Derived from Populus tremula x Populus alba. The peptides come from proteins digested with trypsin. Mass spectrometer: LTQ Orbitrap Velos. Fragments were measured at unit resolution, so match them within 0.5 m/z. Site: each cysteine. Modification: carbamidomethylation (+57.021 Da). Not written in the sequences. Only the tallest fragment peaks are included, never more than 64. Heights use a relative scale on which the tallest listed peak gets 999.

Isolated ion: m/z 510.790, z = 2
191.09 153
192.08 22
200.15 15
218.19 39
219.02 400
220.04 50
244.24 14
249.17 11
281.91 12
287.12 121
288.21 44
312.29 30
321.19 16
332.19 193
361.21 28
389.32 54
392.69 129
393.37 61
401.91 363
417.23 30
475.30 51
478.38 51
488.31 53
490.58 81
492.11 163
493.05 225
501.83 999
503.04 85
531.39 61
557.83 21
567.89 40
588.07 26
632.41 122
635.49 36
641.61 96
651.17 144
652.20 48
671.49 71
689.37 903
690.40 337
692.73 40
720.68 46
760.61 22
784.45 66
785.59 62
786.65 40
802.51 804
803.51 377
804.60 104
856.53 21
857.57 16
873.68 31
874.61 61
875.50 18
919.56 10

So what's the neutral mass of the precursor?
1019.565 Da, where the mass equals 2 times (m/z − 1.00728).

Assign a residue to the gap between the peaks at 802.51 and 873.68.
Observed 71.17, residue mass 71.04, matched to alanine (A).

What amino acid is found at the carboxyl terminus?
It is lysine (K).

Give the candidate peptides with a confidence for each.
1. FAIGTEAIAK, probability 99%

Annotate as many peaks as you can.
218.19 is y2, 531.39 is y5, 632.41 is y6, 689.37 is y7, 802.51 is y8, 401.91 is y8^2+, 873.68 is y9, 219.02 is b2, 332.19 is b3, 389.32 is b4, 874.61 is b9, 200.15 is y2-18, 671.49 is y7-18, 784.45 is y8-18, 392.69 is y8-18^2+, 191.09 is a2, 361.21 is a4, 501.83 is prec-18^2+, 875.50 is b9 13C